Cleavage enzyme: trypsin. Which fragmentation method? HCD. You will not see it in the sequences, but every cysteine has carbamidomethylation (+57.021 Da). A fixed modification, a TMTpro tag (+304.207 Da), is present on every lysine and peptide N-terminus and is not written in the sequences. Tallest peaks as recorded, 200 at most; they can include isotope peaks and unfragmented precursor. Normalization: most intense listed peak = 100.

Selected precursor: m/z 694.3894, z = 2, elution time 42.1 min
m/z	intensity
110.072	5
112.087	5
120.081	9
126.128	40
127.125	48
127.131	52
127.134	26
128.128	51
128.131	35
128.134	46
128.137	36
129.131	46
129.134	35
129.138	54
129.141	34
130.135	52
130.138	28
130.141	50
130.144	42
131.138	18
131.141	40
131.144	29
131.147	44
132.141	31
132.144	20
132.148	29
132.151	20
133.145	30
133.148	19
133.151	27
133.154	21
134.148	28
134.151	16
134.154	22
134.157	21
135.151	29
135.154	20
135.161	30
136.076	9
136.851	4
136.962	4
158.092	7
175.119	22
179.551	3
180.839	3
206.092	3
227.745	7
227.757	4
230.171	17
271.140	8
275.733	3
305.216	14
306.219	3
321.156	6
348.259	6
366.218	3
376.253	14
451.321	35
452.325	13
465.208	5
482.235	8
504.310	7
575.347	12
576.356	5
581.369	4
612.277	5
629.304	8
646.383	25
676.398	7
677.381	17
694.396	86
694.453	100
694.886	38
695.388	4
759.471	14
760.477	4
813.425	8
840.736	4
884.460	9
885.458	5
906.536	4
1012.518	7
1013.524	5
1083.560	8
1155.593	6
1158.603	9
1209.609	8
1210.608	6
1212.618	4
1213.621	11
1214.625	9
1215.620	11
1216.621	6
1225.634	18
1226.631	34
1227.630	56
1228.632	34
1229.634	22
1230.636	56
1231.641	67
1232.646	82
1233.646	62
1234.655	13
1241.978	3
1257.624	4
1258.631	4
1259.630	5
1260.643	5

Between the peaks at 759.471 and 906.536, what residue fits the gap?
Subtraction gives 147.065, which matches the residue mass of phenylalanine (F) (147.068).

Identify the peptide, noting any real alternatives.
AQAALFGSYR 99%

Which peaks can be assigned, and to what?
* 112.09 = imm(R-NH3)
* 120.08 = imm(F)
* 126.13 = reporter ion
* 127.13 = reporter ion
* 127.13 = reporter ion
* 127.13 = reporter ion
* 128.13 = reporter ion
* 128.13 = reporter ion
* 128.13 = reporter ion
* 128.14 = reporter ion
* 129.13 = reporter ion
* 129.13 = reporter ion
* 129.14 = reporter ion
* 129.14 = reporter ion
* 130.14 = reporter ion
* 130.14 = reporter ion
* 130.14 = reporter ion
* 130.14 = reporter ion
* 131.14 = reporter ion
* 131.14 = reporter ion
* 131.14 = reporter ion
* 131.15 = reporter ion
* 132.14 = reporter ion
* 132.14 = reporter ion
* 132.15 = reporter ion
* 132.15 = reporter ion
* 133.15 = reporter ion
* 133.15 = reporter ion
* 133.15 = reporter ion
* 133.15 = reporter ion
* 134.15 = reporter ion
* 134.15 = reporter ion
* 134.15 = reporter ion
* 134.16 = reporter ion
* 135.15 = reporter ion
* 135.15 = reporter ion
* 135.16 = reporter ion
* 136.08 = imm(Y)
* 158.09 = y(1)-NH3
* 175.12 = y(1)
* 271.14 = int. QAA
* 305.22 = whole tag
* 306.22 = whole tag isotope
* 321.16 = y(2)-NH3
* 348.26 = a(1)
* 376.25 = b(1)
* 465.21 = y(4)-NH3
* 482.24 = y(4)
* 504.31 = b(2)
* 575.35 = b(3)
* 612.28 = y(5)-NH3
* 629.30 = y(5)
* 646.38 = b(4)
* 759.47 = b(5)
* 760.48 = b(5) isotope
* 813.43 = y(7)
* 884.46 = y(8)
* 885.46 = y(8) isotope
* 906.54 = b(6)
* 1012.52 = y(9)
* 1013.52 = y(9) isotope

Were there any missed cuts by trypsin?
No.